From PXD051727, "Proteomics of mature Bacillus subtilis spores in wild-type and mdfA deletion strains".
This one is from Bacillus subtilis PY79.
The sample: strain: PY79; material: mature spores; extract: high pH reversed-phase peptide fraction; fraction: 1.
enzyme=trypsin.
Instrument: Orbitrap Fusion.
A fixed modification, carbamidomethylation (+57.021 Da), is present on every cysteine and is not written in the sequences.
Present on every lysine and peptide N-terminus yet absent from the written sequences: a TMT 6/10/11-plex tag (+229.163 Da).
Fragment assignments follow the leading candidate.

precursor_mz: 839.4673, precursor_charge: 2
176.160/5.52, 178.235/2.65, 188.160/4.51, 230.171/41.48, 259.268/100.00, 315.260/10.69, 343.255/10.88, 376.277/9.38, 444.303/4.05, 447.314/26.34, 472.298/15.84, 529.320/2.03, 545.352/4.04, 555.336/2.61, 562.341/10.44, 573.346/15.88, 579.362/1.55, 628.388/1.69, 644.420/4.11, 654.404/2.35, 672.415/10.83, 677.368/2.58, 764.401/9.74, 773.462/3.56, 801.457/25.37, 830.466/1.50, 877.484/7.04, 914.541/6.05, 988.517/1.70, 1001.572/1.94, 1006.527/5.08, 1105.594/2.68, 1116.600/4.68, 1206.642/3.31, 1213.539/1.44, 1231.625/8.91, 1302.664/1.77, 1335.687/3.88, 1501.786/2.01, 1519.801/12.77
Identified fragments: 376.277 y(1), 447.314 y(2), 562.341 y(3), 677.368 y(4), 764.401 y(5), 877.484 y(6), 1006.527 y(7), 1105.594 y(8), 1206.642 y(9), 1335.687 y(10), 343.255 b(1), 472.298 b(2), 573.346 b(3), 672.415 b(4), 801.457 b(5), 914.541 b(6), 1001.572 b(7), 1116.600 b(8), 1231.625 b(9), 1302.664 b(10), 988.517 y(7)-H2O, 555.336 b(3)-H2O, 654.404 b(4)-H2O, 315.260 a(1), 444.303 a(2), 545.352 a(3), 644.420 a(4), 773.462 a(5), 830.466 precursor-H2O^2, 230.171 cleaved tag
Ranked matches:
#1 IETVEISDDAK | firm, 99%
Chemical formula: C67[13C]8H126N14[15N]2O26
Theoretical neutral mass: 1676.9238 Da
Matched intensity: 66%
Protein's organism: Bacillus subtilis